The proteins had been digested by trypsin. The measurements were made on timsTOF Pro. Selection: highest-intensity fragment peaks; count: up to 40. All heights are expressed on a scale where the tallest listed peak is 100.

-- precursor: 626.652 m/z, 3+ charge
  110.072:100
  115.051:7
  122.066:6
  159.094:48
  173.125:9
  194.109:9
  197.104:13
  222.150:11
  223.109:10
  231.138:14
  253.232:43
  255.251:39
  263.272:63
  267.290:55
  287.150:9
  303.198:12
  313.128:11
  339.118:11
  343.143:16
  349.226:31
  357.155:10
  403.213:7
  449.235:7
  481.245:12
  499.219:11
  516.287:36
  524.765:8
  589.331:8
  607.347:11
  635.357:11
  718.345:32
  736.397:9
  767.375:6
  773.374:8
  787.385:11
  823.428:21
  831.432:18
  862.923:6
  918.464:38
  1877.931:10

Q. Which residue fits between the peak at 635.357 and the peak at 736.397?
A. That is a gap of 101.040, so it matches threonine (T) (residue mass 101.048).

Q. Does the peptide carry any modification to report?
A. Yes. To report: a TMTpro tag on the N-terminus.

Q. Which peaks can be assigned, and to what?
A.
imm H 110.072
imm W 159.094
y5 516.287
a3 607.347
b3 635.357
y7 718.345
b4 736.397
b12^2 767.375
b5 823.428
y8 831.432
y9 918.464

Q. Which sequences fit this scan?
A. (tmtpro)-SGWTSHSISDGNGLR 99%

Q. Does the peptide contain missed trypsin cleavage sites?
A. Missed cleavages: none.

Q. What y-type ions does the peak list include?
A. y5, y7, y8 and y9.

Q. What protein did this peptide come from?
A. Prostaglandin reductase 1 (H671_2g5770, A0A061ILI0), residues 146 to 160; number of other genes with the same peptide: 2.